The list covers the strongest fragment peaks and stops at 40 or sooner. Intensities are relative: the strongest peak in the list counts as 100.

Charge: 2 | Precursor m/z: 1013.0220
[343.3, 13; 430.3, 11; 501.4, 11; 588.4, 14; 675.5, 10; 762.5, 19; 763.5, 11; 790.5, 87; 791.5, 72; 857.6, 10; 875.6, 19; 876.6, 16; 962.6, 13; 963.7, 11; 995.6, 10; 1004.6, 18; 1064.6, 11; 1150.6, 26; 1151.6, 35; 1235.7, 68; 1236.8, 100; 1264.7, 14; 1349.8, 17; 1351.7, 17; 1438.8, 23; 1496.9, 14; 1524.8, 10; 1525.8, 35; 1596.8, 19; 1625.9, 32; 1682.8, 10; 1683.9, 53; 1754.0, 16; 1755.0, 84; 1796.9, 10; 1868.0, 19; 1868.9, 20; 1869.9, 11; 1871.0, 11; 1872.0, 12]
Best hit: (+229.16)-LSASSSISSADLFEEPR
Certainty: 0.99
Mods: a TMT 6/10/11-plex tag on the N-terminus
Chemical formula: C84[13C]4H142N21[15N]O32
Precursor mass error: +1.5 ppm
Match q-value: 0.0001
Neutral mass: 2024.029 Da
Annotation: 343.3 is b1, 430.3 is b2, 501.4 is b3, 588.4 is b4, 675.5 is b5, 762.5 is b6, 763.5 is b6 isotope, 790.5 is y6, 857.6 is b7-18, 875.6 is b7, 962.6 is b8, 1150.6 is y10, 1235.7 is b11, 1524.8 is y14, 1682.8 is y16, 1754.0 is b15

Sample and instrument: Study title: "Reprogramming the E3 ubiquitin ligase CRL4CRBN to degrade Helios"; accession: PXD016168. In terms of species, the sample is from Homo sapiens. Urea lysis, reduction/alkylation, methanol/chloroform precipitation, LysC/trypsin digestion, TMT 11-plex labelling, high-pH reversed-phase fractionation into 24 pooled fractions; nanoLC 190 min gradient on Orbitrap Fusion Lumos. The sample: run type: fraction series; strain: Jurkat; material: cells; health: T-cell acute lymphoblastic leukemia cell line; time: 4 hours; tmt channels: vehicle (DMSO) x3, ALV1 1 µM, ALV2 1 µM; fraction: 14. The digesting enzyme was trypsin. Setup: Orbitrap Fusion Lumos, CID. Low-resolution MS/MS; allow 0.5 m/z on fragment masses.